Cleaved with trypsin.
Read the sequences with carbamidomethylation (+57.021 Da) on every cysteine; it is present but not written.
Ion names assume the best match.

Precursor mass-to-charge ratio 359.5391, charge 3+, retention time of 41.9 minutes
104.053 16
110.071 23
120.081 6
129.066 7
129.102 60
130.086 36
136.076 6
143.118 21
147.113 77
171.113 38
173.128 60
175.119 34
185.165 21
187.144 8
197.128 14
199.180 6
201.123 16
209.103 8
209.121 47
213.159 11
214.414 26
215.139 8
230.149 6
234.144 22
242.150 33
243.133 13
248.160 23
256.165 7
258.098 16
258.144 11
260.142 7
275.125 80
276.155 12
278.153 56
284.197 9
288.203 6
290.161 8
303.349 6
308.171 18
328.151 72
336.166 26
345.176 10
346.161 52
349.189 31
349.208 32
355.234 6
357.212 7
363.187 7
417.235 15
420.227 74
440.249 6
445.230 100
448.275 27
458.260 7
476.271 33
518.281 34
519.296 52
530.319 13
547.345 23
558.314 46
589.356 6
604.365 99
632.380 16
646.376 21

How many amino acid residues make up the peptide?
A total of 10 residues.

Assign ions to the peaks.
104.05 → imm M
110.07 → imm H
129.10 → y1-H2O
130.09 → y1-NH3
143.12 → int. AV-CO
147.11 → y1
171.11 → int. AV
185.17 → int. VI-CO
209.10 → int. HA
213.16 → int. VI
242.15 → int. VAA
260.14 → y2-H2O
275.13 → b2
278.15 → y2
284.20 → int. AVI
308.17 → int. HAV
328.15 → b3-H2O
346.16 → b3
349.19 → y3
355.23 → int. IVAA
417.24 → a4
420.23 → y4
445.23 → b4
519.30 → y5
530.32 → a5
558.31 → b5
632.38 → y6

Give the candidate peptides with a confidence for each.
HHAVIVAAMK
Probability: 99%

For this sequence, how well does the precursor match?
The expected m/z is 359.5393, making the error -0.6 ppm.

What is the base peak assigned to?
The peak at m/z 445.230 is assigned to b4, which represents the first 4 residues (HHAV), charge 1+.

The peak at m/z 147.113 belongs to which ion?
The ion y1 gives the peak at m/z 147.113; it corresponds to the last residue (K), charge 1+.